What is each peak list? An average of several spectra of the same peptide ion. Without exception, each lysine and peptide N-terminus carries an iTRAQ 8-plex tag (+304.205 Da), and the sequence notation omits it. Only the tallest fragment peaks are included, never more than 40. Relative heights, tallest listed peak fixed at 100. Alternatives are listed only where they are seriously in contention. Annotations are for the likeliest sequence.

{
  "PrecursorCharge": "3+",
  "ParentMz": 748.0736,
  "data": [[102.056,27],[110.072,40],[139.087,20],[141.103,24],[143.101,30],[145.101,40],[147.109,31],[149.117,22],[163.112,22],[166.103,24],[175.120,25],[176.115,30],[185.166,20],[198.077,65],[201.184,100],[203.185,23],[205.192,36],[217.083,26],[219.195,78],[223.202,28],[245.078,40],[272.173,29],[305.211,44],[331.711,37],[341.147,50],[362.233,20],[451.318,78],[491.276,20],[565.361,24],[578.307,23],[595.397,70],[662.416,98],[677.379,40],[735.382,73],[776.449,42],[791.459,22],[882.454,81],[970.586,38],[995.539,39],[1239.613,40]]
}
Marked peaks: 102.056 is imm(E), 305.211 is whole tag, 331.711 is y3^2, 341.147 is internal EPN, 451.318 is y1, 565.361 is y2, 662.416 is y3, 735.382 is b4, 791.459 is y4, 882.454 is b5, 995.539 is b6, 1239.613 is b8
Peptide candidates:
1) TVDDFIN[+0.9840]EVIEPNK	confident, 99%
Modifications: deamidation on N7
Molecular formula: C86[13C]14H160N22[15N]2O33
Theoretical neutral mass: 2241.1990 Da
Cleavages seen: 8 of 13
Protein match: Uncharacterized protein YggL (yggL, P38521)
Residues: 41-54
Order not fixed by the main ion series: T1-D4, N7-E8, V9-I10

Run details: Origin (species): Escherichia coli. Fragmentation used: HCD.